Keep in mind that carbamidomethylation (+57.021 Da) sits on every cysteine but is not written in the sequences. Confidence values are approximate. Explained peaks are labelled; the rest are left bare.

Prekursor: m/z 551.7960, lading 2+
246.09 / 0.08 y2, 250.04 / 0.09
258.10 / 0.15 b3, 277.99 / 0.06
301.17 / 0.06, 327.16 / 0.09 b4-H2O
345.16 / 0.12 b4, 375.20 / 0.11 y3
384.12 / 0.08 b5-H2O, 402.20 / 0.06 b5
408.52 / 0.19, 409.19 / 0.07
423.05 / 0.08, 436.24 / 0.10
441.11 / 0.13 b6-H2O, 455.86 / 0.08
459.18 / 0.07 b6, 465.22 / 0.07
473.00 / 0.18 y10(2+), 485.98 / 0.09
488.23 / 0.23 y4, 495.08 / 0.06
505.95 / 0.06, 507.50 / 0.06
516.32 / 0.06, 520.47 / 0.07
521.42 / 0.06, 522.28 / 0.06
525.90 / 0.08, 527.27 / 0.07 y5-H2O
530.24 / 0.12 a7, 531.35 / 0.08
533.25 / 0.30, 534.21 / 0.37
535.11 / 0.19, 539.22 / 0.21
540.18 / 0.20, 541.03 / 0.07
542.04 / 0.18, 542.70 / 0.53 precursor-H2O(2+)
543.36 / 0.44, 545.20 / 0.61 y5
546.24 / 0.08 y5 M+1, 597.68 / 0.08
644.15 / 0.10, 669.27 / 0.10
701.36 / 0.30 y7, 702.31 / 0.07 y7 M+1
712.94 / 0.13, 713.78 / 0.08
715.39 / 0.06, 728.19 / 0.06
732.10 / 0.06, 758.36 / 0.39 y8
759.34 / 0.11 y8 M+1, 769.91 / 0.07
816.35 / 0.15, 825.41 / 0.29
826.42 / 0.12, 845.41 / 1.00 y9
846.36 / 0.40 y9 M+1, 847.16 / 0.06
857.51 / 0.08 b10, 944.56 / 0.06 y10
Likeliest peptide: TGVSGGVGLEAR, 99%
Mods: none
Elemental formula: C45H79N15O17
Precursor error: -0.4 ppm
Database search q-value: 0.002
Protein: Uncharacterized protein (KP509_01G069000, A0A8T2VLQ6)
Residues: 102-113
Measured neutral mass: 1101.577 Da
Cleavage: one end was not made by the enzyme

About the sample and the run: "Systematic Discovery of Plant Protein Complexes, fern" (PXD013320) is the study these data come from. Sample from Ceratopteris richardii. Sample conditions: run type: fraction series; material: frond extract; extract: native extract, size exclusion chromatography. Digested with trypsin. Instrument used: Orbitrap Fusion. MS2 resolution: low (0.5 m/z tolerance).